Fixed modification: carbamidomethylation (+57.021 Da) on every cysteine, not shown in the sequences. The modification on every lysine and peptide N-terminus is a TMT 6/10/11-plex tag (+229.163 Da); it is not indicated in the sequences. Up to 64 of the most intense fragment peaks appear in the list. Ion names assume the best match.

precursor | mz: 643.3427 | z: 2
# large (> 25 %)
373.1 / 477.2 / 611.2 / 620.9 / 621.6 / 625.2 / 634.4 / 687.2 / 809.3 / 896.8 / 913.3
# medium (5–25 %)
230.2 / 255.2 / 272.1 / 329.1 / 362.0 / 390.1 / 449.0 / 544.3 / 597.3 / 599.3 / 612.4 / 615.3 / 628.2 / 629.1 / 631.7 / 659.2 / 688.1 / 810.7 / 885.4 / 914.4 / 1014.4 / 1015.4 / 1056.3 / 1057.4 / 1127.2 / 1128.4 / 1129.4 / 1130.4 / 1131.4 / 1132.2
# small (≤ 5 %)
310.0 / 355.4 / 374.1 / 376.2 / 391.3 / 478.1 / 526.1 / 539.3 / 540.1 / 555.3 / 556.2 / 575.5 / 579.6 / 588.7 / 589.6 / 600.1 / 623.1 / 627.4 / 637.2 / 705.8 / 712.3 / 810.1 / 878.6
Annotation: 272.1 = y2, 373.1 = y3, 599.3 = y5, 712.3 = y6, 809.3 = y7, 390.1 = b1, 477.2 = b2, 687.2 = b4, 913.3 = b6, 1014.4 = b7, 255.2 = y2-NH3, 362.0 = a1, 659.2 = a4, 885.4 = a6, 449.0 = a2 or y8 2+, 634.4 = parent-H2O 2+, 374.1 = y3 isotope, 391.3 = b1 isotope, 478.1 = b2 isotope, 688.1 = b4 isotope, 914.4 = b6 isotope, 1015.4 = b7 isotope
Possible identities: {"CSPLPETPR": "almost certain, 99%"}
Chemical formula: C52[13C]4H93N14[15N]O17S
Mass error: +0.7 ppm
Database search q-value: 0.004
Source protein: G protein-regulated inducer of neurite outgrowth 1 (Gprin1, Q3UNH4)
Position in protein: 56-64
Neutral mass: 1284.671 Da
Residues whose order the peaks leave open: P5-E6, P8-R9

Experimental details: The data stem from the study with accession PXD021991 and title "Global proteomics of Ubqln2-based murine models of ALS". The study covers Homo sapiens and Mus musculus. Experimental condition: material: hippocampus; tmt channels: Ubqln2 knockout and wild type littermates mixed; method: TMT10-plex SPS-MS3, Orbitrap Fusion; fraction: 11. The peptides come from proteins digested with trypsin. Fragmented by CID. MS2 resolution: low (0.5 m/z tolerance).